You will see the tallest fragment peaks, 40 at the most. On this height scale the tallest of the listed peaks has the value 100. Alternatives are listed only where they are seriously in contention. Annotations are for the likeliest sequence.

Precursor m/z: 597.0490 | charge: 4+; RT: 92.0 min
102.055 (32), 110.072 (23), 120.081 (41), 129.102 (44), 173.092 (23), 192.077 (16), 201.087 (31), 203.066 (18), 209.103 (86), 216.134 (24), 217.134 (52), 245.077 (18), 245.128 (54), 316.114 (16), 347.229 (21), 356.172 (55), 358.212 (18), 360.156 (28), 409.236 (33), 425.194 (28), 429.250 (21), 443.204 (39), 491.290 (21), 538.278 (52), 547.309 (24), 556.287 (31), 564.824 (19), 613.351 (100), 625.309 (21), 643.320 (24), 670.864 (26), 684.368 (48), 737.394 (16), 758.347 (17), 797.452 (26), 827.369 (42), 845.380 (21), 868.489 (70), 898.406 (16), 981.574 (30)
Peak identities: Imm-E (102.06), Imm-H (110.07), Imm-F (120.08), AE-CO internal (173.09), AE internal (201.09), SN[+0.9840] internal (203.07), b2 (209.10), SK internal (216.13), PF-CO internal (217.13), ED internal (245.08), PF internal (245.13), AED internal (316.11), y3 (347.23), b3 (356.17), PFI internal (358.21), DPF internal (360.16), y11^3 (409.24), b4-H2O (425.19), PFIA internal (429.25), b4 (443.20), y9^2 (491.29), b5-H2O (538.28), y5 (547.31), b5 (556.29), y10^2 (564.82), y11^2 (613.35), b6-H2O (625.31), b6 (643.32), y12^2 (670.86), y6 (684.37), b7 (758.35), y7 (797.45), b8-H2O (827.37), b8 (845.38), y8 (868.49), b9-H2O (898.41), y9 (981.57)
Best candidate: AHFSISN[+0.9840]SAEDPFIAIHAESKL 99%
PTMs: deamidation on N7
Mass error: +0.9 ppm
Stretches of unproven order: A1-H2, A9-E10, A18-E19, S20-L22

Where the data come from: Sample species: Homo sapiens. Sample conditions: material: saliva; clinical group: healthy; fraction: 2. The experiment used HCD for fragmentation.